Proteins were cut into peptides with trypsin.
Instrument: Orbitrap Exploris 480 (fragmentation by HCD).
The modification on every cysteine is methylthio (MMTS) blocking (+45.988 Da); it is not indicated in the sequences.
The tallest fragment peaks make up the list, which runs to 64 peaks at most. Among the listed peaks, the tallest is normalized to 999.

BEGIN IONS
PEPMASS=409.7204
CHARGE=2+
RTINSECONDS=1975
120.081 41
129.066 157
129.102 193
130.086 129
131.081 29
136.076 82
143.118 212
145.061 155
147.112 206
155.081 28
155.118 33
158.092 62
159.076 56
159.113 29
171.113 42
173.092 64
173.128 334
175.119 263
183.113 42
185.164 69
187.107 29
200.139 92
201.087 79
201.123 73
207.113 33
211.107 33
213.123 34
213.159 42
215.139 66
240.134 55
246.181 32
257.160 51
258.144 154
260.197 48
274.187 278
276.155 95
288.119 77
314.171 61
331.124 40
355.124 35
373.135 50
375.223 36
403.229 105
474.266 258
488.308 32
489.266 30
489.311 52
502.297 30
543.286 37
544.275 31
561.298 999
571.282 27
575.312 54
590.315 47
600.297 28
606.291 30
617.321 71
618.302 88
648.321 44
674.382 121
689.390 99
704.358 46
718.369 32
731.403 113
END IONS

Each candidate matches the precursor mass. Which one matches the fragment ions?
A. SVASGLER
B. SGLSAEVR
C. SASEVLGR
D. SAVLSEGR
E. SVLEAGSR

Best fit: B

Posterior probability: 99%
Explained peaks:
y5	561.298
internal LS-CO	173.128
y2	274.187
y1	175.119
y4	474.266
internal GL-CO	143.118
b2	145.061
b3	258.144
y6	674.382
y7	731.403
y3	403.229
internal AE	201.087
internal SAE	288.119
internal LS	201.123
internal AE-CO	173.092
y1-NH3	158.092
internal SA	159.076
b3-H2O	240.134
y2-NH3	257.160
internal GL	171.113
internal LS-H2O	183.113
y5-H2O	543.286
y5-NH3	544.275
internal SA-CO	131.081